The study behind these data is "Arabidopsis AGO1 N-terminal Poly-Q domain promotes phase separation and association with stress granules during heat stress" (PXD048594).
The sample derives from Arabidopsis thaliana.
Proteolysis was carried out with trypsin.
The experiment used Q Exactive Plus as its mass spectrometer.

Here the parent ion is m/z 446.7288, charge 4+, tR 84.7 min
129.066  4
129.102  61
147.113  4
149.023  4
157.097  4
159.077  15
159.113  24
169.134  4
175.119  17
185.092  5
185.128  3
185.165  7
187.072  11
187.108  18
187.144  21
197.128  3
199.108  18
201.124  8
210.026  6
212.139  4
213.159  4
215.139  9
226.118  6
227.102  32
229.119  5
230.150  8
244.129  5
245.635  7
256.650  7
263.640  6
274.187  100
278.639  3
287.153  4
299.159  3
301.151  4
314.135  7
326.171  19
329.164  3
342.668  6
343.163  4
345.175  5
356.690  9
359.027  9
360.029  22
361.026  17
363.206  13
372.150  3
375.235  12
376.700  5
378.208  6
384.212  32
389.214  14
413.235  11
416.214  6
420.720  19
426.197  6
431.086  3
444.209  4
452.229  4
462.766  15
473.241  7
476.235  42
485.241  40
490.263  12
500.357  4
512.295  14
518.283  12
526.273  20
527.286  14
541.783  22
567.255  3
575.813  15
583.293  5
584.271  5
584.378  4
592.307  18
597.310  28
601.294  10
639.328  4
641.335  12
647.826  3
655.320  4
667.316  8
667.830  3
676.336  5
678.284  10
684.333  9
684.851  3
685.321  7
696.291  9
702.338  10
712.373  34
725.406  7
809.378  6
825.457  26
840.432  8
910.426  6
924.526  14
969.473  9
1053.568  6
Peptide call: TKDAGQTIEDKAHDVR
Estimated confidence: 0.99
Mods: none | Formula: C73H122N24O28 | Monoisotopic mass: 1782.8860 Da | Error: +0.0 ppm | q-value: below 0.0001 | Source protein: Oleosin 5 (At3g01570, Q9SS98) | Residues: 143-158 | Species: Arabidopsis thaliana | Observed mass: 1782.886 Da | Order taken from the database: T1-K2, G5-Q6
What each peak is:
- y(1), 175.119
- y(2), 274.187
- y(3), 389.214
- y(4), 526.273
- y(4)++, 263.640
- y(5), 597.310
- y(5)++, 299.159
- y(6), 725.406
- y(6)++, 363.206
- y(7), 840.432
- y(7)++, 420.720
- y(8), 969.473
- y(8)++, 485.241
- y(9)++, 541.783
- y(10)++, 592.307
- y(12)++, 684.851
- b(2), 230.150
- b(3), 345.175
- b(4), 416.214
- b(6), 601.294
- b(6)++, 301.151
- b(7), 702.338
- y(8)-H2O++, 476.235
- y(11)-NH3++, 647.826
- y(12)-NH3++, 676.336
- b(2)-H2O, 212.139
- b(6)-NH3, 584.271
- b(7)-H2O, 684.333
- b(7)-NH3, 685.321
- b(7)-H2O++, 342.668
- b(7)-NH3++, 343.163
- internal-DAGQ, 372.150
- internal-EDKA, 444.209